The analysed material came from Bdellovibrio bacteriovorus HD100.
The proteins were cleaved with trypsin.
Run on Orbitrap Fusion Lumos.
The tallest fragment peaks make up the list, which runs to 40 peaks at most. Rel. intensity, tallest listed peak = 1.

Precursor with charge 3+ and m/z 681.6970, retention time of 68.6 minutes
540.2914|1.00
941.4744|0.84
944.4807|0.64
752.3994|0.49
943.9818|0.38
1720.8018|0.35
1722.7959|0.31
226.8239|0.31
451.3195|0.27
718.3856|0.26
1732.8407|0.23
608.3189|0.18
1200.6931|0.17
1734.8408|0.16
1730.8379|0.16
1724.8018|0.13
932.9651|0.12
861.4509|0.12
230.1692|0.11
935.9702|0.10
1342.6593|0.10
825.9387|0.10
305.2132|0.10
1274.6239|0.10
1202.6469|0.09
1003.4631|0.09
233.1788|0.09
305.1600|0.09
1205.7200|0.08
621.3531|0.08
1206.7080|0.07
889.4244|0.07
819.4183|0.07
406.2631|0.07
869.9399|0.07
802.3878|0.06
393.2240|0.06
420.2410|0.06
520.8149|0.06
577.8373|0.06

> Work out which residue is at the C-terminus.
The residue is arginine (R).

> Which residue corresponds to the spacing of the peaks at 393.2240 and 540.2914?
The spacing of 147.0674 matches phenylalanine (F), whose residue mass is 147.0684.

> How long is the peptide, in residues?
The peptide has 12 residues.

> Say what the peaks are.
393.2240 is y3 +AFR; 540.2914 is y4 +F; 802.3878 is y6 +FD; 889.4244 is y7 +S; 1003.4631 is y8 +N; 718.3856 is y9^2 +K[TMTpro]; 819.4183 is y11^2 +SD; 406.2631 is b1 +[TMTpro]-T; 608.3189 is b3 +SD; 520.8149 is b4^2 +K[TMTpro]; 577.8373 is b5^2 +N; 621.3531 is b6^2 +S; 752.3994 is b8^2 +FD; 825.9387 is b9^2 +F; 861.4509 is b10^2 +A; 305.1600 is y2-17; 305.2132 is cleaved tag

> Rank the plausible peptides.
#1 [TMTpro]-TSDK[TMTpro]NSFDFAFR - 99%

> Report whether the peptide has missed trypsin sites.
1, after K4.

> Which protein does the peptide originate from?
Outer membrane protein beta-barrel domain-containing protein (Bd1558, Q6MMR4), residues 238 to 249.